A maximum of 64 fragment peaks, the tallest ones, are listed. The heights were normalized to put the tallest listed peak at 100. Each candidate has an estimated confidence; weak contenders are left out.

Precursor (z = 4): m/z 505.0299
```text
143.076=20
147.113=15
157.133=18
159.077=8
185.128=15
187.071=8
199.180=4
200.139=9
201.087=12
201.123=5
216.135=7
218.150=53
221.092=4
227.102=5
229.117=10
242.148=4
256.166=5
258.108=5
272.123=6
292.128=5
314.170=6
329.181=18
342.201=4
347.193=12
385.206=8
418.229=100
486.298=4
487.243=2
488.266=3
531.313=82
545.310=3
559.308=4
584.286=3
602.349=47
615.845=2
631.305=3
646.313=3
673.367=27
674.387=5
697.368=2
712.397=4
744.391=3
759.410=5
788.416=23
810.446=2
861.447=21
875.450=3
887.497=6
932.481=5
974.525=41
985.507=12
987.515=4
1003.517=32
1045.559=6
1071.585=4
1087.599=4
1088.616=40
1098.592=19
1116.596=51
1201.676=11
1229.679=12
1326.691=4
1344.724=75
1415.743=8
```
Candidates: {"AASKKPEYGALLDAAIAEAK": "99%"}
Calculated mass: 2016.0892 Da; Taxon: Sordaria macrospora; Termini: one end was not made by the enzyme
Fragment ions:
147.113	y1
157.133	int. AL-CO
159.077	int. AS
185.128	int. AL
187.071	int. DA
200.139	y2-H2O
201.087	int. AE
201.123	y2-NH3
216.135	int. SK
218.150	y2
221.092	int. YG
227.102	int. PE
229.117	int. LD
242.148	int. GAL
256.166	int. AAI
258.108	int. DAA
272.123	int. AEA
292.128	int. YGA
314.170	int. IAE
329.181	y3-H2O
342.201	int. LLD
347.193	y3
385.206	int. AIAE
418.229	y4
486.298	b5
531.313	y5
602.349	y6
631.305	int. PEYGAL
712.397	b7
788.416	y8
875.450	b8
932.481	b9
985.507	b10-H2O
1003.517	b10
1098.592	b11-H2O
1116.596	b11
1229.679	b12
1326.691	b13-H2O
1344.724	b13
1415.743	b14

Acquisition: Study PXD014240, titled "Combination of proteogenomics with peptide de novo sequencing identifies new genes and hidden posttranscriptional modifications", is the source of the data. The specimen is from Sordaria macrospora. Experimental condition: strain: R19027 (wild type); genotype: wild type; genome: PRJNA391581; material: mycelium; time: 7 days; medium: BMM liquid medium; method: trypsin digestion, pH 8. Digestion of the proteins employed trypsin.